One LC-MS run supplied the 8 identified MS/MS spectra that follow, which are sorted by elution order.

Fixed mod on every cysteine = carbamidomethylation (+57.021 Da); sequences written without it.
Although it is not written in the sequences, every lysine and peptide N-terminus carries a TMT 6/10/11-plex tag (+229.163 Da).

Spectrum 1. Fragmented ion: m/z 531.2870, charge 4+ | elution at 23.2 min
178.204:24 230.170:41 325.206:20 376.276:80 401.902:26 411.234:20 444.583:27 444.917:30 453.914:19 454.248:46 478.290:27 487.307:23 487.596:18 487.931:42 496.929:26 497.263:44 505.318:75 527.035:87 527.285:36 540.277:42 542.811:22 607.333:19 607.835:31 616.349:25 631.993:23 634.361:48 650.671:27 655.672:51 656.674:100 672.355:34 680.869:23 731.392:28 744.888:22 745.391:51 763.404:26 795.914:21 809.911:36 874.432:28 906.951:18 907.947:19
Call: NKRDEEEEEEK
Conf.: 0.90
Mods: only the fixed ones; Formula: C80[13C]12H151N20[15N]3O33; Theoretical neutral mass: 2121.1158 Da; Intensity explained: 50%; Residues the ladder does not order: N1-E7
Ions assigned:
178.204 24 ?
230.170 41 tag ion
325.206 20 ?
376.276 80 y1
401.902 26 ?
411.234 20 ?
444.583 27 ?
444.917 30 ?
453.914 19 b7^3
454.248 46 ?
478.290 27 b4-NH3^2
487.307 23 y2-H2O
487.596 18 ?
487.931 42 ?
496.929 26 b8^3
497.263 44 b8^3 isotope
505.318 75 y2
527.035 87 prec-NH3^4
527.285 36 prec-NH3^4 isotope
540.277 42 ?
542.811 22 b5-NH3^2
607.333 19 b6-NH3^2
607.835 31 ?
616.349 25 y3-H2O
631.993 23 ?
634.361 48 y3
650.671 27 ?
655.672 51 ?
656.674 100 ?
672.355 34 ?
680.869 23 ?
731.392 28 ?
744.888 22 b8^2
745.391 51 y4-H2O
763.404 26 y4
795.914 21 ?
809.911 36 ?
874.432 28 y5-H2O
906.951 18 ?
907.947 19 ?

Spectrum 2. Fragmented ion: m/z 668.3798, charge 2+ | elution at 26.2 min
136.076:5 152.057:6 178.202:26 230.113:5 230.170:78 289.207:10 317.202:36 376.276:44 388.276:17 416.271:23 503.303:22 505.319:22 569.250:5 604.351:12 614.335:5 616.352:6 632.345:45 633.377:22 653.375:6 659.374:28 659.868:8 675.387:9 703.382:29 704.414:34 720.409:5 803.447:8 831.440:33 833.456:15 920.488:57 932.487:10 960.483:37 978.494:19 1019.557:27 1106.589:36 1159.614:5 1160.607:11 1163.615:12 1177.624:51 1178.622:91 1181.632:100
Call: SVSEAQEK
Conf.: 0.99
Mods: only the fixed ones; Formula: C51[13C]8H100N12[15N]2O20; Theoretical neutral mass: 1334.7447 Da; Intensity explained: 62%; Residues the ladder does not order: none
Ions assigned:
136.076 5 ?
152.057 6 ?
178.202 26 ?
230.113 5 ?
230.170 78 tag ion
289.207 10 a1
317.202 36 b1
376.276 44 y1
388.276 17 a2
416.271 23 b2
503.303 22 b3
505.319 22 y2
569.250 5 ?
604.351 12 a4
614.335 5 b4-H2O
616.352 6 y3-NH3
632.345 45 b4
633.377 22 y3
653.375 6 ?
659.374 28 prec-H2O^2
659.868 8 prec-NH3^2
675.387 9 a5
703.382 29 b5
704.414 34 y4
720.409 5 ?
803.447 8 a6
831.440 33 b6
833.456 15 y5
920.488 57 y6
932.487 10 a7
960.483 37 b7
978.494 19 ?
1019.557 27 y7
1106.589 36 ?
1159.614 5 ?
1160.607 11 ?
1163.615 12 ?
1177.624 51 ?
1178.622 91 ?
1181.632 100 ?

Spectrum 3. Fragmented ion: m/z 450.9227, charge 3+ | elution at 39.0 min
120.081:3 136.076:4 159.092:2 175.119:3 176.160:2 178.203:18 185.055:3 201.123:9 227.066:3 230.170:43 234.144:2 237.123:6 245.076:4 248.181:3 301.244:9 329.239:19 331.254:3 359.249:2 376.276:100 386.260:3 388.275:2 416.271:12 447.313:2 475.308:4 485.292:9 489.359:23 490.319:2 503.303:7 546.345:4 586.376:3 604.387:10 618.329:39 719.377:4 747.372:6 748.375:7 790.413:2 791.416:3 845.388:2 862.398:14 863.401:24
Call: VSSDEDLK
Conf.: 0.99
Mods: only the fixed ones; Formula: C52[13C]8H101N11[15N]2O21; Theoretical neutral mass: 1349.7444 Da; Intensity explained: 74%; Residues the ladder does not order: none
Ions assigned:
120.081 3 ?
136.076 4 ?
159.092 2 ?
175.119 3 ?
176.160 2 ?
178.203 18 ?
185.055 3 ?
201.123 9 ?
227.066 3 int. DE-H2O
230.170 43 tag ion
234.144 2 ?
237.123 6 ?
245.076 4 int. DE
248.181 3 ?
301.244 9 a1
329.239 19 b1
331.254 3 ?
359.249 2 y1-NH3
376.276 100 y1
386.260 3 ?
388.275 2 a2
416.271 12 b2
447.313 2 ?
475.308 4 a3
485.292 9 b3-H2O
489.359 23 y2
490.319 2 ?
503.303 7 b3
546.345 4 ?
586.376 3 y3-H2O
604.387 10 y3
618.329 39 b4
719.377 4 a5
747.372 6 b5
748.375 7 ?
790.413 2 ?
791.416 3 ?
845.388 2 ?
862.398 14 b6
863.401 24 ?

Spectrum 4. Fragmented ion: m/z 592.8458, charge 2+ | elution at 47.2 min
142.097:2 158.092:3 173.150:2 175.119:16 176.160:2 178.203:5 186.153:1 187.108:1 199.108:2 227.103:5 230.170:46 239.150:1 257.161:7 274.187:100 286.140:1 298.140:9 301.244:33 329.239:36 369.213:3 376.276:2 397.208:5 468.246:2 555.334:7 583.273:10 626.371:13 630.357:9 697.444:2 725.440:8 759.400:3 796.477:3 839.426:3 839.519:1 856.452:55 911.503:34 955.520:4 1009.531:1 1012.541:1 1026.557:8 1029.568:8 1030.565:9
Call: VPEAVADVR
Conf.: 0.99
Mods: only the fixed ones; Formula: C49[13C]4H90N13[15N]O16; Theoretical neutral mass: 1183.6764 Da; Intensity explained: 89%; Residues the ladder does not order: none
Ions assigned:
142.097 2 ?
158.092 3 y1-NH3
173.150 2 ?
175.119 16 y1
176.160 2 ?
178.203 5 ?
186.153 1 ?
187.108 1 ?
199.108 2 int. PE-CO
227.103 5 int. PE
230.170 46 tag ion
239.150 1 ?
257.161 7 y2-NH3
274.187 100 y2
286.140 1 int. VAD
298.140 9 int. PEA
301.244 33 a1
329.239 36 b1
369.213 3 ?
376.276 2 ?
397.208 5 int. PEAV
468.246 2 int. PEAVA
555.334 7 b3
583.273 10 int. PEAVAD
626.371 13 b4
630.357 9 y6
697.444 2 a5
725.440 8 b5
759.400 3 y7
796.477 3 b6
839.426 3 y8-NH3
839.519 1 ?
856.452 55 y8
911.503 34 b7
955.520 4 ?
1009.531 1 ?
1012.541 1 ?
1026.557 8 ?
1029.568 8 ?
1030.565 9 ?

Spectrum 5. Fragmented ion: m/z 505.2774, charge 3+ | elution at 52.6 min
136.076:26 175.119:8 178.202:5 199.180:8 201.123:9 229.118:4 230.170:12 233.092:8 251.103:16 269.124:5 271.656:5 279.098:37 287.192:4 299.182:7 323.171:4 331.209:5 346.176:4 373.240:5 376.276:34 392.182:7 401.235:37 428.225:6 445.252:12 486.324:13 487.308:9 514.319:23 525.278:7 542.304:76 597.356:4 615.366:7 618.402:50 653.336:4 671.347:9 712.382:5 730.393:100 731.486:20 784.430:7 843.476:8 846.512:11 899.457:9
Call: GNLTDLEPNGVR
Conf.: 0.99
Mods: only the fixed ones; Formula: C61[13C]4H109N18[15N]O22; Theoretical neutral mass: 1512.8099 Da; Intensity explained: 61%; Residues the ladder does not order: G10-V11
Ions assigned:
136.076 26 ?
175.119 8 y1
178.202 5 ?
199.180 8 ?
201.123 9 int. DL-CO
229.118 4 int. DL
230.170 12 tag ion
233.092 8 ?
251.103 16 ?
269.124 5 int. PNG
271.656 5 y5^2
279.098 37 ?
287.192 4 b1
299.182 7 ?
323.171 4 ?
331.209 5 y3
346.176 4 ?
373.240 5 a2
376.276 34 ?
392.182 7 ?
401.235 37 b2
428.225 6 y4-NH3
445.252 12 y4
486.324 13 a3
487.308 9 ?
514.319 23 b3
525.278 7 y5-NH3
542.304 76 y5
597.356 4 b4-H2O
615.366 7 b4
618.402 50 ?
653.336 4 y6-H2O
671.347 9 y6
712.382 5 b5-H2O
730.393 100 b5
731.486 20 ?
784.430 7 y7
843.476 8 b6
846.512 11 ?
899.457 9 y8

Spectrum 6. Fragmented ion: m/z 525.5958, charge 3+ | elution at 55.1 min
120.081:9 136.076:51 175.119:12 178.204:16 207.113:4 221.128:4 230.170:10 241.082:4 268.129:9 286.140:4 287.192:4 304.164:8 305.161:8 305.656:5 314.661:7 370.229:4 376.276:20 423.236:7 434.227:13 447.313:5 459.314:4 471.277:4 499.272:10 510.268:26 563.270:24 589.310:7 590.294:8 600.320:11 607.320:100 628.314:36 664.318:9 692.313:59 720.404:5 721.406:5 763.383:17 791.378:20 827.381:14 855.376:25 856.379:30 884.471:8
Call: GM(+15.99)EEYIPSTFR
Conf.: 0.99
Mods: oxidation on M2; Formula: C67[13C]4H108N15[15N]O22S; Theoretical neutral mass: 1573.7649 Da; Intensity explained: 77%; Residues the ladder does not order: T9-F10
Ions assigned:
120.081 9 Imm-F
136.076 51 Imm-Y
175.119 12 y1
178.204 16 ?
207.113 4 ?
221.128 4 ?
230.170 10 tag ion
241.082 4 ?
268.129 9 int. PST-H2O
286.140 4 int. PST
287.192 4 b1
304.164 8 y5^2
305.161 8 y2-NH3
305.656 5 ?
314.661 7 ?
370.229 4 b2-CH4SO
376.276 20 ?
423.236 7 y3
434.227 13 b2
447.313 5 ?
459.314 4 ?
471.277 4 ?
499.272 10 b3-CH4SO
510.268 26 y4
563.270 24 b3
589.310 7 y5-H2O
590.294 8 y5-NH3
600.320 11 ?
607.320 100 y5
628.314 36 b4-CH4SO
664.318 9 a4
692.313 59 b4
720.404 5 y6
721.406 5 ?
763.383 17 ?
791.378 20 b5-CH4SO
827.381 14 a5
855.376 25 b5
856.379 30 ?
884.471 8 ?

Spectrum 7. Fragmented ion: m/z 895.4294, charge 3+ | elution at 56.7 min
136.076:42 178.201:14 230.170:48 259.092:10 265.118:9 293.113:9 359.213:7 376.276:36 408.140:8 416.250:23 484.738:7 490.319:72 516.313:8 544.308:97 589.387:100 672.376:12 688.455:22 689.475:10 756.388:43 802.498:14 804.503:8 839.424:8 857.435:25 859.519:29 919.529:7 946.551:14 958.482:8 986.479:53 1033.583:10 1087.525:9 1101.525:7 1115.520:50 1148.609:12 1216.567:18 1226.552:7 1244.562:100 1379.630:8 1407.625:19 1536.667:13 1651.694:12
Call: WQPDTEEEYEDSSGNVVNK
Conf.: 0.99
Mods: only the fixed ones; Formula: C110[13C]8H176N26[15N]2O43; Theoretical neutral mass: 2683.2655 Da; Intensity explained: 93%; Residues the ladder does not order: P3-D4
Ions assigned:
136.076 42 Imm-Y
178.201 14 ?
230.170 48 tag ion
259.092 10 int. EE
265.118 9 int. EY-CO
293.113 9 int. EY
359.213 7 ?
376.276 36 y1
408.140 8 int. YED
416.250 23 b1
484.738 7 ?
490.319 72 y2
516.313 8 a2
544.308 97 b2
589.387 100 y3
672.376 12 ?
688.455 22 y4
689.475 10 ?
756.388 43 b4
802.498 14 y5
804.503 8 ?
839.424 8 b5-H2O
857.435 25 b5
859.519 29 y6
919.529 7 ?
946.551 14 y7
958.482 8 a6
986.479 53 b6
1033.583 10 y8
1087.525 9 a7
1101.525 7 ?
1115.520 50 b7
1148.609 12 y9
1216.567 18 a8
1226.552 7 b8-H2O
1244.562 100 b8
1379.630 8 a9
1407.625 19 b9
1536.667 13 b10
1651.694 12 b11
Further peaks fit a co-eluting peptide: ELAEAQDDSILK [z=2] - b4 at 672.376 | y4 at 689.475 | y5 at 804.503 | y6 at 919.529 | b8 at 1101.525

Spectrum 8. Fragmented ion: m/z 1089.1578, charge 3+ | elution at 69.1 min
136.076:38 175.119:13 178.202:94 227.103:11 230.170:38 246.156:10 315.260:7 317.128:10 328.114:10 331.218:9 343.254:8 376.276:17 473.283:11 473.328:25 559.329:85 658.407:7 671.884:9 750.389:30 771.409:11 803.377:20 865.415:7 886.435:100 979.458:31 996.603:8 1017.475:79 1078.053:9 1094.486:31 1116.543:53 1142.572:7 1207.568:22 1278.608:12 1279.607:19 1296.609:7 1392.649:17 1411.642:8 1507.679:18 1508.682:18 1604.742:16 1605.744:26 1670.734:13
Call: TLDPDDMVYCGVYDNALDNDNYNLAR
Conf.: 0.99
Mods: only the fixed ones; Formula: C136[13C]4H210N35[15N]O50S2; Theoretical neutral mass: 3264.4542 Da; Intensity explained: 71%; Residues the ladder does not order: L2-D3, P4-D5, C10-V12, N21-Y22, N23-L24
Ions assigned:
136.076 38 Imm-Y
175.119 13 y1
178.202 94 ?
227.103 11 ?
230.170 38 tag ion
246.156 10 y2
315.260 7 ?
317.128 10 int. CGV
328.114 10 int. DPD
331.218 9 b1
343.254 8 ?
376.276 17 ?
473.283 11 y4
473.328 25 ?
559.329 85 b3
658.407 7 ?
671.884 9 ?
750.389 30 y6
771.409 11 b5
803.377 20 ?
865.415 7 y7
886.435 100 b6
979.458 31 y8
996.603 8 ?
1017.475 79 b7
1078.053 9 ?
1094.486 31 y9
1116.543 53 b8
1142.572 7 ?
1207.568 22 y10
1278.608 12 y11
1279.607 19 b9
1296.609 7 ?
1392.649 17 y12
1411.642 8 ?
1507.679 18 y13
1508.682 18 y13 isotope
1604.742 16 ?
1605.744 26 ?
1670.734 13 y14

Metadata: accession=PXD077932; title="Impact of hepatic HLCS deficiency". Organism of origin: Mus musculus. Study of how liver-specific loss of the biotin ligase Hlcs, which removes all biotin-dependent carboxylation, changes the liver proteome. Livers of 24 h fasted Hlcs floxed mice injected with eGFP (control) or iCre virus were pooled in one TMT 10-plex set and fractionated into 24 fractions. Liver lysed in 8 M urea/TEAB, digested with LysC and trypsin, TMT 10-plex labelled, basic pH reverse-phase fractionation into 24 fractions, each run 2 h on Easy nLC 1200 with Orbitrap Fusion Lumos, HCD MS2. The digesting enzyme was trypsin. Mass spectrometer: Orbitrap Fusion Lumos. Fragmentation method: HCD.